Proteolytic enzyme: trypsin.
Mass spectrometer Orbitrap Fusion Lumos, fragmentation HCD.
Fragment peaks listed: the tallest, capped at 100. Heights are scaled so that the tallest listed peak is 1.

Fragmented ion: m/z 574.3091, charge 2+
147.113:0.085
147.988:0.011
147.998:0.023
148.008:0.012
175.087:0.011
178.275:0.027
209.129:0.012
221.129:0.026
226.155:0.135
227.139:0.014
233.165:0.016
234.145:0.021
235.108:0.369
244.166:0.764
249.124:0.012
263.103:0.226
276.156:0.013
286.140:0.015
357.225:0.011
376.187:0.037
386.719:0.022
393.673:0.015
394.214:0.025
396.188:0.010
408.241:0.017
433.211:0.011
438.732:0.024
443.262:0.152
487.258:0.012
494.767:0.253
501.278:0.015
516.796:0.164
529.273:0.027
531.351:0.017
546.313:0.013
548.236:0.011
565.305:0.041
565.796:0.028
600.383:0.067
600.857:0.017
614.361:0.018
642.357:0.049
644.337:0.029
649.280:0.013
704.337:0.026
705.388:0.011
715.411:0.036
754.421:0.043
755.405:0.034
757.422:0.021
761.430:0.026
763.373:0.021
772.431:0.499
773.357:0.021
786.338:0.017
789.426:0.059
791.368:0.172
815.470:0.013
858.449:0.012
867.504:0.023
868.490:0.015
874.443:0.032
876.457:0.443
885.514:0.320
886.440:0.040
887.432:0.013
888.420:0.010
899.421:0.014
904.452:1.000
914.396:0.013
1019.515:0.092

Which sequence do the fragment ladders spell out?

Given a precursor m/z of 574.3091 and a charge of 2+, the neutral mass equals 1146.604 Da.

y ladder from the C-terminus, baseline water + proton = 19.018:
y1 147.113: +128.095 = K
y2 244.166: +97.053 = P
y? 600.383: +356.217 = residues left unassigned
y? 715.411: +115.028 = D
y? 772.431: +57.020 = G
y? 885.514: +113.083 = L/I
Intact peptide (MH+) less the final y ion: 262.10 = a mass that would fit D + F, or M + M

From the N-terminus, the b series, with one proton (1.007) as its origin:
b2 263.103: +262.096 = a mass that would fit D + F, or M + M
b3 376.187: +113.084 = L/I
b4 433.211: +57.024 = G
b5 548.236: +115.025 = D
b6 704.337: +156.101 = R
b7 791.368: +87.031 = S
b8 904.452: +113.084 = L/I
Remaining mass between the last b ion and MH+ - H2O: 225.15 = a mass that would fit K + P

That gives (262.096 Da)LGDRSLPK; these steps do not settle the rest. L is written for L/I.

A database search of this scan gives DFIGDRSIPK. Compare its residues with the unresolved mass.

262.096: DF, 262.095 by calculation
Peptide mass: 1146.603 Da (calculated).

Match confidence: secure
Annotation: 147.113 is y1 +K, 244.166 is y2 +P, 600.383 is y5 +RSI, 715.411 is y6 +D, 772.431 is y7 +G, 386.719 is y7++, 885.514 is y8 +I, 443.262 is y8++, 516.796 is y9++ +F, 263.103 is b2 +DF, 376.187 is b3 +I, 433.211 is b4 +G, 548.236 is b5 +D, 704.337 is b6 +R, 791.368 is b7 +S, 396.188 is b7++, 904.452 is b8 +I, 226.155 is y2-H2O, 227.139 is y2-NH3, 754.421 is y7-H2O, 755.405 is y7-NH3, 867.504 is y8-H2O, 868.490 is y8-NH3, 773.357 is b7-H2O, 886.440 is b8-H2O, 887.432 is b8-NH3, 235.108 is a2, 763.373 is a7, 876.457 is a8, 565.305 is precursor-H2O++, 565.796 is precursor-NH3++, 286.140 is internal IGD, 357.225 is internal RSI